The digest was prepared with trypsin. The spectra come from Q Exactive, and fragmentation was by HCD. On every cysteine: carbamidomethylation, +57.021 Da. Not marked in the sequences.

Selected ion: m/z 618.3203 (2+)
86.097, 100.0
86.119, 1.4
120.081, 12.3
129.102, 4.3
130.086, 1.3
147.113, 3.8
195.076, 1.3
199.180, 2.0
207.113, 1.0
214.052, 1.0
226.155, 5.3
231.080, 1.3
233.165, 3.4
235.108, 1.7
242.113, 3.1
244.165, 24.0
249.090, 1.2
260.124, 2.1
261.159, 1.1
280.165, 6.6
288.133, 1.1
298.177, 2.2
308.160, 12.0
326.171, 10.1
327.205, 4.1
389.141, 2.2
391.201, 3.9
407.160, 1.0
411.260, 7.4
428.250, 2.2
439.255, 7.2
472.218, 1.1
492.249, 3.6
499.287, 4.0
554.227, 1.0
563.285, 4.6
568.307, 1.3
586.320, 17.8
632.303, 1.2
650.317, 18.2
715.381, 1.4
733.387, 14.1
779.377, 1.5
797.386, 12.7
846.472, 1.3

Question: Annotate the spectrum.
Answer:
  86.097 immonium L/I
  244.165 y2
  650.317 y6
  586.320 b5
  733.387 y7-CH4SO
  797.386 y7
  120.081 immonium F
  308.160 b3-H2O
  326.171 b3
  411.260 a4
  439.255 b4
  226.155 y2-H2O
  563.285 y5
  129.102 y1-H2O
  327.205 y3-CH4SO
  499.287 y5-CH4SO
  391.201 y3
  147.113 y1
  492.249 y4
  233.165 int LF-CO
  242.113 int SAT-H2O
  428.250 y4-CH4SO
  298.177 a3
  260.124 int SAT
  235.108 int FS
  779.377 y7-H2O
  846.472 y8-CH4SO
  231.080 int TM[+15.9949]-H2O
  568.307 b5-H2O
  130.086 y1-NH3
  195.076 b2-H2O
  249.090 int TM[+15.9949]
  632.303 y6-H2O
  261.159 int LF
  407.160 int SATM[+15.9949]
  207.113 int FS-CO

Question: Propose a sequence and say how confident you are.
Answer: [-17.0265]-QTLLFSATM[+15.9949]PK (prob. 0.99)

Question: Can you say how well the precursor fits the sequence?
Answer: Calc. m/z 618.3207, error -0.6 ppm.

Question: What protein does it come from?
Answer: Probable ATP-dependent RNA helicase DDX41 (DDX41, Q9UJV9), residues 370 to 380.

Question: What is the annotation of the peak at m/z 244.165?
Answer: The signal at m/z 244.165 is annotated y2: the last 2 residues (PK), charge 1+.

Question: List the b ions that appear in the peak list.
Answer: b3, b4 and b5.